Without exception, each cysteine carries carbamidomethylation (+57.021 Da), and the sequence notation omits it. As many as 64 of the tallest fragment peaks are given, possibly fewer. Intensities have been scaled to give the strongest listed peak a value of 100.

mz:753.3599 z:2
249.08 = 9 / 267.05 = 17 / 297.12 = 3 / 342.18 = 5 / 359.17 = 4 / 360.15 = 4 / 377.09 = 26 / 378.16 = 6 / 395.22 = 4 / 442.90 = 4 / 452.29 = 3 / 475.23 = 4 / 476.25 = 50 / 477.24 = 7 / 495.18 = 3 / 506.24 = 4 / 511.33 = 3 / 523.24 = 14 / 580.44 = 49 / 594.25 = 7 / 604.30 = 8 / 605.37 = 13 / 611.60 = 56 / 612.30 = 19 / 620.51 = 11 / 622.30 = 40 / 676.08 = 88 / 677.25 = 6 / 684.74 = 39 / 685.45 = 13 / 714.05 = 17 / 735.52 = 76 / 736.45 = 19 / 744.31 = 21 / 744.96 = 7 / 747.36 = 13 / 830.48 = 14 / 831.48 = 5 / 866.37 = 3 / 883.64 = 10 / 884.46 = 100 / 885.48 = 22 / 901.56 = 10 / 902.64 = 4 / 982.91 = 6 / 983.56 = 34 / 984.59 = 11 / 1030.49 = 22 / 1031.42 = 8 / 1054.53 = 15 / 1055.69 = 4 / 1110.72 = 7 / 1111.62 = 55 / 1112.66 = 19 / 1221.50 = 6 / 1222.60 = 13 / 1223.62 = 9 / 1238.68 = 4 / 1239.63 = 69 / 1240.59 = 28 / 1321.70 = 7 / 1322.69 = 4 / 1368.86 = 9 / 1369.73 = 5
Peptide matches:
- HEQGAVHAAEGYAR[+10.0083] (0.99)
Mods: a heavy SILAC label on R14 | Molecular formula: C57[13C]6H94N18[15N]4O21 | Error: +0.4 ppm | Bond coverage: 11 of 13 | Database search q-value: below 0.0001 | Organism: Staphylococcus aureus | Measured neutral mass: 1504.705 Da
Marked peaks:
y(8)	884.46
y(13)-H2O^2	676.08
y(12)	1239.63
y(11)	1111.62
y(4)	476.25
b(6)	622.30
y(13)^2	684.74
y(9)	983.56
y(12) M+1	1240.59
b(3)-H2O	377.09
b(10)	1030.49
y(8) M+1	885.48
p-H2O^2	744.31
y(11) M+1	1112.66
b(2)	267.05
y(10)	1054.53
b(8)	830.48
b(5)	523.24
y(5) or b(6)-NH3	605.37
y(7)	747.36
y(12)-NH3 or a(12)	1222.60
y(12)^2	620.51
y(9) M+1	984.59
b(9)	901.56
y(13)	1368.86
b(2)-H2O	249.08
b(6)-H2O	604.30
b(10) M+1	1031.42
y(4) M+1	477.24
a(6)	594.25
b(13)	1321.70
y(13) M+1	1369.73
b(8) M+1	831.48
b(9) M+1	902.64
b(5)-NH3	506.24
b(3)	395.22
y(10) M+1	1055.69
b(13) M+1	1322.69
y(8)-H2O	866.37
b(4)	452.29
a(5)	495.18

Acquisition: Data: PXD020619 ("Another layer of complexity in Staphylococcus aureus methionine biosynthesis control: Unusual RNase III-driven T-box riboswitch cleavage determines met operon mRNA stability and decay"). The sample was taken from Staphylococcus aureus subsp. aureus str. Newman. Sample conditions: strain: Newman; material: cells; medium: chemically defined medium without methionine; treatment: methionine addition after methionine deprivation; dose: 10 mM methionine. Peptides were produced with trypsin as the protease. Low-resolution MS/MS; allow 0.5 m/z on fragment masses.